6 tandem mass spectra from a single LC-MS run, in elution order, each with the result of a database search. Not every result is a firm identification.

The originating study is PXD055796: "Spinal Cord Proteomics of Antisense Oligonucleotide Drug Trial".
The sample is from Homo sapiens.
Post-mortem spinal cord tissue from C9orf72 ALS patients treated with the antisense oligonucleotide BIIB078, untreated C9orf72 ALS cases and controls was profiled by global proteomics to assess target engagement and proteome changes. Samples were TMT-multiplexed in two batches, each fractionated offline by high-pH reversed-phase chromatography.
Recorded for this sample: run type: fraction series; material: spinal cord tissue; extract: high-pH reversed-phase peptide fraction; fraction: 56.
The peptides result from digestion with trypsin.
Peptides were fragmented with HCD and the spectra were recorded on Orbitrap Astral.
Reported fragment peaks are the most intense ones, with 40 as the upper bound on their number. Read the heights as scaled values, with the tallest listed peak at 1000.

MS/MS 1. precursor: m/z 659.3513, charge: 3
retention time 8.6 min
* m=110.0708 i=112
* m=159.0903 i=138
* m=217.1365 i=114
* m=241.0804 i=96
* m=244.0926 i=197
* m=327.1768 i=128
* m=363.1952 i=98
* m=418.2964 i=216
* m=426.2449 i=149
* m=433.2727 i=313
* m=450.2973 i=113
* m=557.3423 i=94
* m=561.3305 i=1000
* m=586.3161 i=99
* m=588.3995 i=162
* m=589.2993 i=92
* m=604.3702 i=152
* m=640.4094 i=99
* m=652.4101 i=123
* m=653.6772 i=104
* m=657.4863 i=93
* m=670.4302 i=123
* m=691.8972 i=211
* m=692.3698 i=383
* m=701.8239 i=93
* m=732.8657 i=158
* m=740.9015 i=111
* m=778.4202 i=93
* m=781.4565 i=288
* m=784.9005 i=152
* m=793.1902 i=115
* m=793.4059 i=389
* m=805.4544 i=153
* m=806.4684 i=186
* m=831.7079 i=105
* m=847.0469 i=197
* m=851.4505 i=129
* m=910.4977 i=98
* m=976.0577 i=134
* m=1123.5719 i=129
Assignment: (+304.21)-QQMLDQEELLVST(-18.01)R (20%); alternatively (+304.21)-QQMLDQEELLVS(-18.01)TR (15%)
Fragment annotation under the best match:
* m=110.0708 i=112 (none)
* m=159.0903 i=138 (none)
* m=217.1365 i=114 (none)
* m=241.0804 i=96 (none)
* m=244.0926 i=197 (internal DQ)
* m=327.1768 i=128 (y3-H2O)
* m=363.1952 i=98 (none)
* m=418.2964 i=216 (none)
* m=426.2449 i=149 (y4-H2O)
* m=433.2727 i=313 (b1)
* m=450.2973 i=113 (none)
* m=557.3423 i=94 (y5)
* m=561.3305 i=1000 (b2)
* m=586.3161 i=99 (none)
* m=588.3995 i=162 (none)
* m=589.2993 i=92 (none)
* m=604.3702 i=152 (none)
* m=640.4094 i=99 (none)
* m=652.4101 i=123 (y6-H2O)
* m=653.6772 i=104 (parent-NH3+++)
* m=657.4863 i=93 (none)
* m=670.4302 i=123 (y6)
* m=691.8972 i=211 (none)
* m=692.3698 i=383 (b3)
* m=701.8239 i=93 (none)
* m=732.8657 i=158 (none)
* m=740.9015 i=111 (none)
* m=778.4202 i=93 (none)
* m=781.4565 i=288 (y7-H2O)
* m=784.9005 i=152 (none)
* m=793.1902 i=115 (none)
* m=793.4059 i=389 (none)
* m=805.4544 i=153 (b4)
* m=806.4684 i=186 (none)
* m=831.7079 i=105 (none)
* m=847.0469 i=197 (none)
* m=851.4505 i=129 (none)
* m=910.4977 i=98 (y8-H2O)
* m=976.0577 i=134 (none)
* m=1123.5719 i=129 (none)

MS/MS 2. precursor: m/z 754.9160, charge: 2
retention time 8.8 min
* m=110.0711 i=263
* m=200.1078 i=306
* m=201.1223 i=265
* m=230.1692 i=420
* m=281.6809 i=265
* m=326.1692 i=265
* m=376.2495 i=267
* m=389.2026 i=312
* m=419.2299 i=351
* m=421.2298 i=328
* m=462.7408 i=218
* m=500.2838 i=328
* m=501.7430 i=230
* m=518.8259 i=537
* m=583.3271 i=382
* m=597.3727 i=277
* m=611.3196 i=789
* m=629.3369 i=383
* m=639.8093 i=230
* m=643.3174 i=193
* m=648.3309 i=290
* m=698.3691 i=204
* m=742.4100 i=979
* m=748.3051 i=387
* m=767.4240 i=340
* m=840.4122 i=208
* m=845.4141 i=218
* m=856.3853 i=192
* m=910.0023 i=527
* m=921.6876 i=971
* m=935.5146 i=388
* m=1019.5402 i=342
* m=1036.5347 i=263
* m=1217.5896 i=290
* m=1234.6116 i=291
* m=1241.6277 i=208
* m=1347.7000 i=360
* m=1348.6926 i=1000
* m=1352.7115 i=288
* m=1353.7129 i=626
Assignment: (+304.21)-AIYDIERPDL (99%)
Fragment annotation:
* m=110.0711 i=263 (none)
* m=200.1078 i=306 (none)
* m=201.1223 i=265 (none)
* m=230.1692 i=420 (none)
* m=281.6809 i=265 (none)
* m=326.1692 i=265 (y3-H2O)
* m=376.2495 i=267 (b1)
* m=389.2026 i=312 (none)
* m=419.2299 i=351 (none)
* m=421.2298 i=328 (none)
* m=462.7408 i=218 (none)
* m=500.2838 i=328 (y4)
* m=501.7430 i=230 (y8-H2O++)
* m=518.8259 i=537 (none)
* m=583.3271 i=382 (b7++)
* m=597.3727 i=277 (none)
* m=611.3196 i=789 (y5-H2O)
* m=629.3369 i=383 (y5)
* m=639.8093 i=230 (none)
* m=643.3174 i=193 (none)
* m=648.3309 i=290 (none)
* m=698.3691 i=204 (none)
* m=742.4100 i=979 (y6)
* m=748.3051 i=387 (none)
* m=767.4240 i=340 (b4)
* m=840.4122 i=208 (y7-NH3)
* m=845.4141 i=218 (none)
* m=856.3853 i=192 (none)
* m=910.0023 i=527 (none)
* m=921.6876 i=971 (none)
* m=935.5146 i=388 (none)
* m=1019.5402 i=342 (none)
* m=1036.5347 i=263 (none)
* m=1217.5896 i=290 (none)
* m=1234.6116 i=291 (none)
* m=1241.6277 i=208 (none)
* m=1347.7000 i=360 (none)
* m=1348.6926 i=1000 (none)
* m=1352.7115 i=288 (none)
* m=1353.7129 i=626 (none)

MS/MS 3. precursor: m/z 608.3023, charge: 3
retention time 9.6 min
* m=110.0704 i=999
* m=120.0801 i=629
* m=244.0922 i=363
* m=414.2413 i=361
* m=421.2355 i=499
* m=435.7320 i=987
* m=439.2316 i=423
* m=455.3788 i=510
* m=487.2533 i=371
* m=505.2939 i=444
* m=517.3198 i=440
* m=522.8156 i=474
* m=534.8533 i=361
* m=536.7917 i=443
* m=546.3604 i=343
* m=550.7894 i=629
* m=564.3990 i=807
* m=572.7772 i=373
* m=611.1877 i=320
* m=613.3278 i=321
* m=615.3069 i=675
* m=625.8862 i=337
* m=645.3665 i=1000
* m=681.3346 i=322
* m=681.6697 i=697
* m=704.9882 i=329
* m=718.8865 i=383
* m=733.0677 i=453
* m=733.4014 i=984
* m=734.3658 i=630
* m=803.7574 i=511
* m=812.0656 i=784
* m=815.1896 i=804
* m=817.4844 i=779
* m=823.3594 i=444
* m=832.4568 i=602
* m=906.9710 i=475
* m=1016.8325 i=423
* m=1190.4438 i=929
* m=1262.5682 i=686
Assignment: (+304.21)-EALDHMVEYVAQN (65%)
Fragment annotation:
* m=110.0704 i=999 (immonium H)
* m=120.0801 i=629 (none)
* m=244.0922 i=363 (y2-NH3)
* m=414.2413 i=361 (none)
* m=421.2355 i=499 (none)
* m=435.7320 i=987 (b5++)
* m=439.2316 i=423 (none)
* m=455.3788 i=510 (none)
* m=487.2533 i=371 (none)
* m=505.2939 i=444 (b2)
* m=517.3198 i=440 (none)
* m=522.8156 i=474 (none)
* m=534.8533 i=361 (none)
* m=536.7917 i=443 (none)
* m=546.3604 i=343 (none)
* m=550.7894 i=629 (b7++)
* m=564.3990 i=807 (none)
* m=572.7772 i=373 (none)
* m=611.1877 i=320 (none)
* m=613.3278 i=321 (none)
* m=615.3069 i=675 (b8++)
* m=625.8862 i=337 (none)
* m=645.3665 i=1000 (none)
* m=681.3346 i=322 (none)
* m=681.6697 i=697 (none)
* m=704.9882 i=329 (none)
* m=718.8865 i=383 (none)
* m=733.0677 i=453 (none)
* m=733.4014 i=984 (b4)
* m=734.3658 i=630 (none)
* m=803.7574 i=511 (none)
* m=812.0656 i=784 (none)
* m=815.1896 i=804 (none)
* m=817.4844 i=779 (none)
* m=823.3594 i=444 (none)
* m=832.4568 i=602 (none)
* m=906.9710 i=475 (none)
* m=1016.8325 i=423 (none)
* m=1190.4438 i=929 (none)
* m=1262.5682 i=686 (none)

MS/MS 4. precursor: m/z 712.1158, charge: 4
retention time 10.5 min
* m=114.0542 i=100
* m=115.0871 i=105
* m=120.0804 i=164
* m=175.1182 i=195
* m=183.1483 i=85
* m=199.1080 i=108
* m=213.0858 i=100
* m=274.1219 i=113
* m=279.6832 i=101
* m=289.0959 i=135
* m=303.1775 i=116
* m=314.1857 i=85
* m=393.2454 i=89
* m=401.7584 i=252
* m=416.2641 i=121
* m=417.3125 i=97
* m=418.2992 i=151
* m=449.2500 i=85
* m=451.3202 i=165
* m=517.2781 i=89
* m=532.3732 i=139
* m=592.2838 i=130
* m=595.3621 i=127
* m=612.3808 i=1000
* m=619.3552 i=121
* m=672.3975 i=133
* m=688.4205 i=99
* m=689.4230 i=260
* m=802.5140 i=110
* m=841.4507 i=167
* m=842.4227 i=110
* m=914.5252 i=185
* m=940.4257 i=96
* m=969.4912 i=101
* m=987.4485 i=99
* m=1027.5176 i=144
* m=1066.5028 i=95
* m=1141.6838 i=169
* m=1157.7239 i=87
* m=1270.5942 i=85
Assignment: (+304.21)-LRN(+0.98)IELIC(+57.02)QENEGENDPVLQR picked at isotope +1 (90%)
Fragment annotation:
* m=114.0542 i=100 (none)
* m=115.0871 i=105 (none)
* m=120.0804 i=164 (none)
* m=175.1182 i=195 (y1)
* m=183.1483 i=85 (none)
* m=199.1080 i=108 (none)
* m=213.0858 i=100 (internal DP)
* m=274.1219 i=113 (internal IC(+57.02))
* m=279.6832 i=101 (none)
* m=289.0959 i=135 (internal C(+57.02)Q)
* m=303.1775 i=116 (y2)
* m=314.1857 i=85 (none)
* m=393.2454 i=89 (b4-NH3++)
* m=401.7584 i=252 (b4++)
* m=416.2641 i=121 (y3)
* m=417.3125 i=97 (none)
* m=418.2992 i=151 (b1)
* m=449.2500 i=85 (none)
* m=451.3202 i=165 (none)
* m=517.2781 i=89 (none)
* m=532.3732 i=139 (none)
* m=592.2838 i=130 (none)
* m=595.3621 i=127 (y5-NH3)
* m=612.3808 i=1000 (y5)
* m=619.3552 i=121 (none)
* m=672.3975 i=133 (b3-NH3)
* m=688.4205 i=99 (none)
* m=689.4230 i=260 (b3)
* m=802.5140 i=110 (b4)
* m=841.4507 i=167 (y7)
* m=842.4227 i=110 (none)
* m=914.5252 i=185 (b5-NH3)
* m=940.4257 i=96 (none)
* m=969.4912 i=101 (none)
* m=987.4485 i=99 (none)
* m=1027.5176 i=144 (y9)
* m=1066.5028 i=95 (none)
* m=1141.6838 i=169 (none)
* m=1157.7239 i=87 (b7)
* m=1270.5942 i=85 (y11)

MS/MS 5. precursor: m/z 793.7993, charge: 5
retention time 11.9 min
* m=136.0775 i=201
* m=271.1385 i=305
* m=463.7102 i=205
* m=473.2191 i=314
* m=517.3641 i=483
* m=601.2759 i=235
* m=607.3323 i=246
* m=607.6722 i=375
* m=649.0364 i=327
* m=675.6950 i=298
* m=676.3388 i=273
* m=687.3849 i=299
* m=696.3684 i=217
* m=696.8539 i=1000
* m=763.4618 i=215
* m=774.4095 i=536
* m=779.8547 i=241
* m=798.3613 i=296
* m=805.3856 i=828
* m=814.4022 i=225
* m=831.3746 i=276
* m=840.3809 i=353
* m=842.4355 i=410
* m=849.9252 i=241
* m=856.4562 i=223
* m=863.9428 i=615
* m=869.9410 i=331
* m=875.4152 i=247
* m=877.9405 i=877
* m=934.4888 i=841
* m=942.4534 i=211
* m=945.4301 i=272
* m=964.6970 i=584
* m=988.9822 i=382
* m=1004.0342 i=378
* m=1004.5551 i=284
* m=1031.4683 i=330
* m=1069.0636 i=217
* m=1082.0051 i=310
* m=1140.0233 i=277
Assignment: (+304.21)-IVITGDGDIDHDQALAQAIREAREQ(+0.98)HPDMSVTR picked at isotope +2 (20%); alternatively (+304.21)-IVITGDGDIDHDQALAQAIREAREQHPDMSVTR picked at isotope +3 (20%); alternatively (+304.21)-IVITGDGDIDHDQALAQ(+0.98)AIREAREQHPDMSVTR picked at isotope +2 (15%); alternatively (+304.21)-IVITGDGDIDHDQ(+0.98)ALAQAIREAREQHPDMSVTR picked at isotope +2 (5%)
Fragment annotation under the best match:
* m=136.0775 i=201 (none)
* m=271.1385 i=305 (internal AQA)
* m=463.7102 i=205 (none)
* m=473.2191 i=314 (none)
* m=517.3641 i=483 (b2)
* m=601.2759 i=235 (none)
* m=607.3323 i=246 (none)
* m=607.6722 i=375 (none)
* m=649.0364 i=327 (none)
* m=675.6950 i=298 (none)
* m=676.3388 i=273 (none)
* m=687.3849 i=299 (none)
* m=696.3684 i=217 (none)
* m=696.8539 i=1000 (none)
* m=763.4618 i=215 (none)
* m=774.4095 i=536 (none)
* m=779.8547 i=241 (none)
* m=798.3613 i=296 (none)
* m=805.3856 i=828 (y7)
* m=814.4022 i=225 (none)
* m=831.3746 i=276 (none)
* m=840.3809 i=353 (none)
* m=842.4355 i=410 (b13++)
* m=849.9252 i=241 (none)
* m=856.4562 i=223 (none)
* m=863.9428 i=615 (none)
* m=869.9410 i=331 (none)
* m=875.4152 i=247 (none)
* m=877.9405 i=877 (b14++)
* m=934.4888 i=841 (b15++)
* m=942.4534 i=211 (y8)
* m=945.4301 i=272 (none)
* m=964.6970 i=584 (none)
* m=988.9822 i=382 (none)
* m=1004.0342 i=378 (none)
* m=1004.5551 i=284 (none)
* m=1031.4683 i=330 (none)
* m=1069.0636 i=217 (none)
* m=1082.0051 i=310 (none)
* m=1140.0233 i=277 (none)

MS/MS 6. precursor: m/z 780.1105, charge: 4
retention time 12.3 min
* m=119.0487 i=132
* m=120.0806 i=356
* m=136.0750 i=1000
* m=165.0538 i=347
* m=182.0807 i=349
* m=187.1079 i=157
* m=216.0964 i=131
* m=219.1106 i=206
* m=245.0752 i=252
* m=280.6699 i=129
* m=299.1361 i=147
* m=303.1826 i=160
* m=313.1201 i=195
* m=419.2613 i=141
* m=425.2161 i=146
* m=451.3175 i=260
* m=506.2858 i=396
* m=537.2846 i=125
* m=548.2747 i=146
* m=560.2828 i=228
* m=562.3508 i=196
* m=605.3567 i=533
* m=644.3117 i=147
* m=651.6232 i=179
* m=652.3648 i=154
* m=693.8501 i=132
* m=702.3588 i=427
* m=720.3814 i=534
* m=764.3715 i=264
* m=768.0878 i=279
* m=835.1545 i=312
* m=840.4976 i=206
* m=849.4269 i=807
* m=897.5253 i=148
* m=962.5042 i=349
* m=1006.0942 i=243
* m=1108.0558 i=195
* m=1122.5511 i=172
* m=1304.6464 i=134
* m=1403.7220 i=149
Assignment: (+304.21)-NSVDELNNNVEAVSQTSSSSFQYMY (90%)
Fragment annotation:
* m=119.0487 i=132 (none)
* m=120.0806 i=356 (immonium F)
* m=136.0750 i=1000 (immonium Y)
* m=165.0538 i=347 (none)
* m=182.0807 i=349 (y1)
* m=187.1079 i=157 (internal SV)
* m=216.0964 i=131 (internal SQ)
* m=219.1106 i=206 (none)
* m=245.0752 i=252 (internal DE)
* m=280.6699 i=129 (none)
* m=299.1361 i=147 (none)
* m=303.1826 i=160 (none)
* m=313.1201 i=195 (y2)
* m=419.2613 i=141 (b1)
* m=425.2161 i=146 (none)
* m=451.3175 i=260 (none)
* m=506.2858 i=396 (b2)
* m=537.2846 i=125 (none)
* m=548.2747 i=146 (none)
* m=560.2828 i=228 (none)
* m=562.3508 i=196 (none)
* m=605.3567 i=533 (b3)
* m=644.3117 i=147 (none)
* m=651.6232 i=179 (none)
* m=652.3648 i=154 (none)
* m=693.8501 i=132 (none)
* m=702.3588 i=427 (none)
* m=720.3814 i=534 (b4)
* m=764.3715 i=264 (none)
* m=768.0878 i=279 (none)
* m=835.1545 i=312 (none)
* m=840.4976 i=206 (none)
* m=849.4269 i=807 (b5)
* m=897.5253 i=148 (none)
* m=962.5042 i=349 (b6)
* m=1006.0942 i=243 (none)
* m=1108.0558 i=195 (none)
* m=1122.5511 i=172 (none)
* m=1304.6464 i=134 (b9)
* m=1403.7220 i=149 (b10)